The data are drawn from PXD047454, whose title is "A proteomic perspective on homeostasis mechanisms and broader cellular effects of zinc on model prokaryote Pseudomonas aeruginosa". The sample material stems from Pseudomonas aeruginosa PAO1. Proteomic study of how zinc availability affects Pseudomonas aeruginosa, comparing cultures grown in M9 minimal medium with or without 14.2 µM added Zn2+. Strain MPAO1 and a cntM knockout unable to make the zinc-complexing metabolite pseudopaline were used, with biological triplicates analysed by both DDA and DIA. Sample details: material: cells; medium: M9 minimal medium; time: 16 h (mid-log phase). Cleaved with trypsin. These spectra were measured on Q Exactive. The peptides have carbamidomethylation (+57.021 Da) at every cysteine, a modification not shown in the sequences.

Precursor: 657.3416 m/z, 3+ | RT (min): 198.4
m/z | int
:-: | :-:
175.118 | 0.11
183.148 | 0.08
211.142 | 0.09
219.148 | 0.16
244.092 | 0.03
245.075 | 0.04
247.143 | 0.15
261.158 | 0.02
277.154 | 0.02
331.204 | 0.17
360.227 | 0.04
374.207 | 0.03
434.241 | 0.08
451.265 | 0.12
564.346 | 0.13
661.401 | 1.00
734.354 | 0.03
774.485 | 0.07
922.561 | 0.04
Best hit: VFIMDQADEFLPLYLR (99%)
Modified residues: none
Mass error: +0.5 ppm
Explained intensity: 98%
Bonds covered: 8 of 15
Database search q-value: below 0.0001
Source protein: Chaperone protein HtpG (htpG, Q9I3C5)
Organism: Pseudomonas aeruginosa
Neutral mass: 1969.003 Da
Interpreted peaks: 661.40 = y5, 331.20 = y5²⁺, 219.15 = a2, 247.14 = b2, 564.35 = y4, 451.27 = y3, 175.12 = y1, 211.14 = internal-LP, 183.15 = internal-LP-CO, 434.24 = y3-NH3, 774.49 = y6, 360.23 = b3, 245.08 = internal-DE, 374.21 = internal-PLY, 244.09 = internal-DQ, 734.35 = b6, 261.16 = internal-FI, 277.15 = internal-LY